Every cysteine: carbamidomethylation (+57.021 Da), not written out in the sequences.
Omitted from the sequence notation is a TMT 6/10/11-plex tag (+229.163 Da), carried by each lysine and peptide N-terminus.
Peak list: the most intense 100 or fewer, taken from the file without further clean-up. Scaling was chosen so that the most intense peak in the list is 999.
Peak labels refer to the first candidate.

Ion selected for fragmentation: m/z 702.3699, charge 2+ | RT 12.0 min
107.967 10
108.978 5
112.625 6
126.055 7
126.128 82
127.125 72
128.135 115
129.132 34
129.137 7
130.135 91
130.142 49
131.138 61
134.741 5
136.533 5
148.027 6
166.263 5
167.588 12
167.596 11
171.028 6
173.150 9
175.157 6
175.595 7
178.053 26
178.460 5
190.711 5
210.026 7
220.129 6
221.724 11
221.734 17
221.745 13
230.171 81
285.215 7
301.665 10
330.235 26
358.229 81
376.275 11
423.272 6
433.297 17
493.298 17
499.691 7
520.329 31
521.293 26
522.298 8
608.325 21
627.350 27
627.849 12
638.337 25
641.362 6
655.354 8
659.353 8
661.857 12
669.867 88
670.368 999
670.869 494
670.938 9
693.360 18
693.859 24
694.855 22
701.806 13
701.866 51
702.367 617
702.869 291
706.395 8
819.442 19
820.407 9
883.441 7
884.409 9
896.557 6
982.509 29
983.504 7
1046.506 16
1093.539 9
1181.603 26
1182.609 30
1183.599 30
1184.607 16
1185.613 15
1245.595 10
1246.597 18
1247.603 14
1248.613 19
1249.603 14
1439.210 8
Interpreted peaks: 376.275 y1+ +K, 433.297 y2+ +G, 520.329 y3+ +S, 883.441 y6+ +SM[Oxidation]E, 1046.506 y7+ +Y, 358.229 b1+ +Q, 521.293 b2+ +Y, 608.325 b3+ +S, 884.409 b5+ +M[Oxidation]E, 819.442 y6-CH4SO+, 982.509 y7-CH4SO+, 820.407 b5-CH4SO+, 330.235 a1+, 493.298 a2+, 670.368 prec-CH4SO++, 693.360 prec-H2O++, 693.859 prec-NH3++, 702.367 prec++, 230.171 cleaved tag, 126.128 tag reporter, 127.125 tag reporter, 128.135 tag reporter, 129.132 tag reporter, 129.137 tag reporter, 130.135 tag reporter, 130.142 tag reporter, 131.138 tag reporter, 522.298 b2+ isotope, 670.869 prec-CH4SO++ isotope, 702.869 prec++ isotope, 983.504 y7-CH4SO+ isotope
Top hit: QYSM[Oxidation]ESGK
How sure: near certain
Precursor mass error: +6.0 ppm
Matched intensity: 82%
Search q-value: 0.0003
Taxon: Oceanidesulfovibrio marinus
Neutral mass: 1402.725 Da
Stretches of unproven order: M4-E5

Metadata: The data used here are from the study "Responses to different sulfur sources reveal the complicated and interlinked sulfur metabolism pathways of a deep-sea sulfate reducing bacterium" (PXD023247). Sampled organism(s): Oceanidesulfovibrio marinus. Recorded for this sample: run type: fraction series; strain: CS1; material: cells. The protease used was trypsin. Fragment spectra were generated by HCD and measured on Q Exactive Plus.